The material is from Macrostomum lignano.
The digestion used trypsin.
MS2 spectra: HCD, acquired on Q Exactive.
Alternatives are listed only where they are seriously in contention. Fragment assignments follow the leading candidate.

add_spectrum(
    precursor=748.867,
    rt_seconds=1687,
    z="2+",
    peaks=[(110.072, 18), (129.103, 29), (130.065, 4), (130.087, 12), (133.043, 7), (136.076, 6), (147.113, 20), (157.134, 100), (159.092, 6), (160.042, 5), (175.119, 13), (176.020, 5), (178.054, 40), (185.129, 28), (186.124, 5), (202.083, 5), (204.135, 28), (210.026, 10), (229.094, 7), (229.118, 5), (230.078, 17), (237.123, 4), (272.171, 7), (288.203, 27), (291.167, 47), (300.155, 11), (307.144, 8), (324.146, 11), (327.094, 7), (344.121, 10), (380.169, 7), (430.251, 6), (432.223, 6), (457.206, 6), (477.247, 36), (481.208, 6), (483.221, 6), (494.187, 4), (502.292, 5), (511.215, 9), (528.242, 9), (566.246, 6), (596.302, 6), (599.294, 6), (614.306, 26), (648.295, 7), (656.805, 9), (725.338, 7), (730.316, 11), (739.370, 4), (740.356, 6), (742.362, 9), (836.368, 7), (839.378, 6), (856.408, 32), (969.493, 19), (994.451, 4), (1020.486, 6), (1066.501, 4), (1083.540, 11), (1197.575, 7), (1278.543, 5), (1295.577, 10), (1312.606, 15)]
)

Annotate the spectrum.
y_1 147.113
y_2 204.135
y_3 291.167
y_4 477.247
y_5 614.306
y_6 742.362
y_7 856.408
y_8 969.493
y_9 1083.540
y_10 1197.575
y_10^2+ 599.294
y_11 1312.606
y_11^2+ 656.805
b_2 185.129
b_3 300.155
b_5 528.242
b_9 1020.486
y_1-H2O 129.103
y_1-NH3 130.087
y_2-H2O 186.124
y_6-NH3 725.338
y_7-NH3 839.378
y_9-NH3 1066.501
y_11-NH3 1295.577
y_11-NH3^2+ 648.295
b_5-NH3 511.215
a_2 157.134
prec-NH3^2+ 740.356
internal DN-CO 202.083
internal NN 229.094
internal ID 229.118
internal DN 230.078
internal HW 324.146
internal DNN 344.121
internal NQH 380.169
internal IDNN 457.206
internal NQHW 566.246
imm H 110.072
imm W 159.092

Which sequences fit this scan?
AIDNNLNQHWSGK
Confidence: 99%